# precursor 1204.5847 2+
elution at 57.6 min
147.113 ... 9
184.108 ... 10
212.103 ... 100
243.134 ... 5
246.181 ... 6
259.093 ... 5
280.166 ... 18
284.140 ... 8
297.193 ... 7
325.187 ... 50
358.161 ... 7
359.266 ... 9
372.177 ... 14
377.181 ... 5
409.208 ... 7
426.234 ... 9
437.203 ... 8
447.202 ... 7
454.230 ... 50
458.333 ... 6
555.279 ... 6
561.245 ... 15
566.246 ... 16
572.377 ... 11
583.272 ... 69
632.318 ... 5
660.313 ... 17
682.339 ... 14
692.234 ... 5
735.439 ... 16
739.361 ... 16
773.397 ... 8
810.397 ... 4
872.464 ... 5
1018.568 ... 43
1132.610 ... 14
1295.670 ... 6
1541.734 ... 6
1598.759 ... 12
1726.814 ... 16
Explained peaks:
147.113 y1 +K
246.181 y2 +V
359.266 y3 +L
458.333 y4 +V
572.377 y5 +N
735.439 y6 +Y
1018.568 y8 +PW
1132.610 y9 +N
1295.670 y10 +Y
1541.734 y12 +DM
1598.759 y13 +G
1726.814 y15 +GA
212.103 b2 +(+26)-AN
325.187 b3 +I
454.230 b4 +E
583.272 b5 +E
682.339 b6 +V
739.361 b7 +G
810.397 b8 +A
437.203 b4-NH3
566.246 b5-NH3
184.108 a2
297.193 a3
426.234 a4
555.279 a5
243.134 internal-IE
259.093 internal-EE
284.140 internal-PW
358.161 internal-EEV
372.177 internal-IEE
377.181 internal-YNV
447.202 internal-PWY
561.245 internal-YNPW
660.313 internal-PWYNV
773.397 internal-PWYNVL
Best match: (+26)-ANIEEVGAGDMYNPWYNVLVK (90%)
Modifications: an acetaldehyde adduct on the N-terminus
Precursor error: +1.3 ppm
Backbone bonds with an ion: 17 of 20
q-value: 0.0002
Residues whose order the peaks leave open: A1-N2, D10-M11, P14-W15

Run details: Sample origin: Prevotella intermedia ATCC 25611 = DSM 20706. The sample: strain: ATCC 25611. Proteolysis: trypsin. MS instrument: Orbitrap Fusion Lumos.